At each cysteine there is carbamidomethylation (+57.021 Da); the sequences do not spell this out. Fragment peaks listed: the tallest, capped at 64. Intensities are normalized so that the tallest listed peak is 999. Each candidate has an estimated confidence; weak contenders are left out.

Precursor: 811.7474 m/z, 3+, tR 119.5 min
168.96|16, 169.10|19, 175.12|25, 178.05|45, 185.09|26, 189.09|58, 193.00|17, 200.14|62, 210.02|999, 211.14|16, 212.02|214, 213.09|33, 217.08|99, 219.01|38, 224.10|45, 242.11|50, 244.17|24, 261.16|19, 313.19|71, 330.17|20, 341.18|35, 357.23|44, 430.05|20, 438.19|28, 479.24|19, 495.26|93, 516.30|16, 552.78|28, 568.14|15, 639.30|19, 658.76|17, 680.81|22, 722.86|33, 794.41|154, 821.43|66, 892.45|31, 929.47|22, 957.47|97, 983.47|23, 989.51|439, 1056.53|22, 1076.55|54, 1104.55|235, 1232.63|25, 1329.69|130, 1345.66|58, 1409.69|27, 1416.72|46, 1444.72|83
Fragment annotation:
  989.51 y9
  1104.55 b9
  794.41 b7
  1329.69 y13
  957.47 b8
  495.26 y9++
  1444.72 b13
  821.43 y7
  1345.66 b12
  1076.55 a9
  242.11 internal-PSG
  1416.72 a13
  224.10 internal-PSG-H2O
  357.23 b3
  341.18 internal-PSGV
  722.86 b13++
  892.45 y8
  438.19 internal-PPQD
  552.78 b9++
  185.09 internal-PS
  175.12 y1
  1232.63 y12
  479.24 b8++
  169.10 internal-PA
  516.30 y4
Rank 1: RVTPPQDYFPSGVPASFAQVNR
Confidence: 0.99
Next best: -
Formula: C110H165N31O32
Precursor mass error: -1.4 ppm
Matched intensity: 49%
Bonds covered: 11 of 21
Precursor neutral mass: 2432.220 Da

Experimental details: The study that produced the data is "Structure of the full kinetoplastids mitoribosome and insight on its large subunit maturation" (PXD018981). The study covers Leishmania tarentolae and Trypanosoma cruzi cruzi. Cleavage enzyme: trypsin. Instrument: Q Exactive.